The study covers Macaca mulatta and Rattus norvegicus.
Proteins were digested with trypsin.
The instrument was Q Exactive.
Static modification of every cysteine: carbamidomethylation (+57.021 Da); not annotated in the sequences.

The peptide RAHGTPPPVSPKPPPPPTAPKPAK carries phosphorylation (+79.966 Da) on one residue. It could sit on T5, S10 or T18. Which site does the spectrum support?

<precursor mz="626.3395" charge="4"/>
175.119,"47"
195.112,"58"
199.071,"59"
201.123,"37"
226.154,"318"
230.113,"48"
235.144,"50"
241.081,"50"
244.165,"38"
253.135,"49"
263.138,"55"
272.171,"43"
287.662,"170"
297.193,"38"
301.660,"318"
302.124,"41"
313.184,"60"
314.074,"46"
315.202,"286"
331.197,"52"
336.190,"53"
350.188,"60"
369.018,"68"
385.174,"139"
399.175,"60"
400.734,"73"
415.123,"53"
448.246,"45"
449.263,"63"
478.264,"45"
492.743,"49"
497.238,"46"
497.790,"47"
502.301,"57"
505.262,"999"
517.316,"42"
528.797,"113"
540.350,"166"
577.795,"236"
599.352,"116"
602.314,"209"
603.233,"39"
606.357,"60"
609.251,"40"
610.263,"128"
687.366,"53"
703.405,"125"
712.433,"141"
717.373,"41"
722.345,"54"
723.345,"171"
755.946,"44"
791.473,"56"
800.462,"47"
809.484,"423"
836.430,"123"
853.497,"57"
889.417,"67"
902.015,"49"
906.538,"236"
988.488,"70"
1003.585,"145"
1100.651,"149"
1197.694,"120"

T5 accounts for b7(2+) at 399.175, y17(2+) at 853.497 and y18(2+) at 902.015, which S10 cannot do. Looking at y8 at 809.484, y9 at 906.538 and y11 at 1100.651, the match is with T5, not with T18. The answer is T5, corresponding to RAHGT[Phospho]PPPVSPKPPPPPTAPKPAK.

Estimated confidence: firm, 99%
Peak assignments: 505.262 b5-98; 809.484 y8; 301.660 b6-98(2+); 226.154 int PK; 315.202 y3; 906.538 y9; 602.314 b6-98; 540.350 y5; 1100.651 y11; 1003.585 y10; 712.433 y7; 703.405 y14-17(2+); 1197.694 y12; 599.352 y12(2+); 350.188 b7-98(2+); 606.357 int PPVSPK; 313.184 int SPK; 399.175 b7(2+); 195.112 int PP; 853.497 y17(2+); 502.301 y10(2+); 791.473 y8-18; 687.366 b20(3+); 253.135 b5-98(2+); 902.015 y18(2+); 497.238 b9(2+); 448.246 b9-98(2+); 478.264 int PPPVS; 517.316 int PKPPP; 302.124 b5(2+); 603.233 b5; 297.193 y3-18; 201.123 y2-17